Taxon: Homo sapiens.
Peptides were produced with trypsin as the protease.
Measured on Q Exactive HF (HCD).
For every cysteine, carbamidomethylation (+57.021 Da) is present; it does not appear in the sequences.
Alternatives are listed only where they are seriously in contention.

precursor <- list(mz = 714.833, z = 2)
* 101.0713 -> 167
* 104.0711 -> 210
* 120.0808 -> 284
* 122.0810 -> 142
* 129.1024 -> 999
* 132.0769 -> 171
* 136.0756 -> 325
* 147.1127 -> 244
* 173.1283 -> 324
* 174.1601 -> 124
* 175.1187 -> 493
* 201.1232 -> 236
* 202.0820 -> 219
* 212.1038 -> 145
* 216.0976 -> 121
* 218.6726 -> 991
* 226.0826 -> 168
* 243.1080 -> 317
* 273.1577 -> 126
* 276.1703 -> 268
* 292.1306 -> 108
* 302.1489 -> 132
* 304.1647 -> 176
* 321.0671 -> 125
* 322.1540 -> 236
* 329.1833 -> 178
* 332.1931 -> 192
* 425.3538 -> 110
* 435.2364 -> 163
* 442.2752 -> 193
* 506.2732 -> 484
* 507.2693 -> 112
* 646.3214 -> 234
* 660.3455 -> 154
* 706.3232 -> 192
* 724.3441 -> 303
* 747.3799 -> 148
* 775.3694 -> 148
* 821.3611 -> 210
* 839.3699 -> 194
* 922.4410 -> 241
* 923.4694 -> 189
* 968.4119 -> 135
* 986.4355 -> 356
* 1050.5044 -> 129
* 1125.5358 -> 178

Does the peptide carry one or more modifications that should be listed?
Yes. Reportable: dioxidation on W7 and oxidation on M10.

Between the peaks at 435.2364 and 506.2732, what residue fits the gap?
The difference is 71.0368, which corresponds to alanine (A), residue mass 71.0371.

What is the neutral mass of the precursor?
The m/z less the proton mass (1.00728), all multiplied by 2, is 1427.651 Da.

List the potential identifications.
ISNQFDW(diox)ALM(ox)R
Certainty: very likely, 90%
Alternatives: none close

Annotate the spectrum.
101.0713: immonium Q
120.0808: immonium F
173.1283: a2
175.1187: y1
201.1232: b2
322.1540: y2
435.2364: y3
442.2752: y4-CH4SO
506.2732: y4
660.3455: y5-CH4SO
706.3232: precursor-NH3++
724.3441: y5
775.3694: y6-CH4SO
821.3611: y6-H2O
839.3699: y6
922.4410: y7-CH4SO
986.4355: y7
1050.5044: y8-CH4SO